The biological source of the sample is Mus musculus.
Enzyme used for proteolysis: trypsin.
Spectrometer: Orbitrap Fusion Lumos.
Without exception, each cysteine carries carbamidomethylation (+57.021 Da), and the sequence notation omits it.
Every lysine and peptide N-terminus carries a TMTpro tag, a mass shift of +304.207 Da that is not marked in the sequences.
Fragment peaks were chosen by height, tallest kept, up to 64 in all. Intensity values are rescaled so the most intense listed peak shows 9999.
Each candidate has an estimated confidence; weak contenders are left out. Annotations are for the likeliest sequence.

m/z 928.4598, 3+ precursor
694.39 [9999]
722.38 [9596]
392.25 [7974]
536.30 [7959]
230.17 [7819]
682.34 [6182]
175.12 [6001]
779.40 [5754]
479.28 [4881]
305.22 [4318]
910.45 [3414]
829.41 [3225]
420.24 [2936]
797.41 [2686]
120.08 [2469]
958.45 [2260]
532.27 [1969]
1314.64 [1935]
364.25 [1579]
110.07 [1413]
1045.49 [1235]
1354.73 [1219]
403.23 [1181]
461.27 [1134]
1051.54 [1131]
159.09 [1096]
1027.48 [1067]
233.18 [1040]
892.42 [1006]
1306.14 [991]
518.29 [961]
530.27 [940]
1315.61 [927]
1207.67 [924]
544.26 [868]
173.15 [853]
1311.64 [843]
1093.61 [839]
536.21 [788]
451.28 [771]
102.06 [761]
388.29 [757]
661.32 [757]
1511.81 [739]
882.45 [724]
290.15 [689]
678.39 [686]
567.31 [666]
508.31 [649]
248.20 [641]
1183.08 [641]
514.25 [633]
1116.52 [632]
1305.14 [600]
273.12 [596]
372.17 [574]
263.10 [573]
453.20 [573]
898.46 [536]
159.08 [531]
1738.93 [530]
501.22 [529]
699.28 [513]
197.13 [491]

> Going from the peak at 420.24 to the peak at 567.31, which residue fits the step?
The difference is 147.07, which corresponds to phenylalanine (F), residue mass 147.07.

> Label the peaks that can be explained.
102.06 is imm(E), 120.08 is imm(F), 175.12 is y(1), 273.12 is y(2)-NH3, 290.15 is y(2), 305.22 is tag ion, 392.25 is a(1), 403.23 is y(3), 420.24 is b(1), 532.27 is y(4), 567.31 is b(2), 661.32 is y(5), 682.34 is b(3), 829.41 is b(4), 958.45 is b(5), 1027.48 is b(6)-H2O, 1045.49 is b(6), 1051.54 is y(15)^2, 1093.61 is y(6), 1116.52 is b(7), 1207.67 is y(7), 1305.14 is b(17)^2, 1354.73 is y(8), 1738.93 is y(12)

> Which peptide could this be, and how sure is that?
{"DFDFESANAQFNKEEIDR": "90%"}

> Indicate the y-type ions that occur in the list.
y1, y2, y3, y4, y5, y6, y7, y8, y12 and y15.

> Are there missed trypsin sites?
n = 1; after K13.

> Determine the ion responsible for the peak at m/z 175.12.
The peak at m/z 175.12 belongs to y(1), i.e. the last residue (R), charge 1+.

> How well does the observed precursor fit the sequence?
The computed m/z is 928.4638; the error is therefore -4.3 ppm.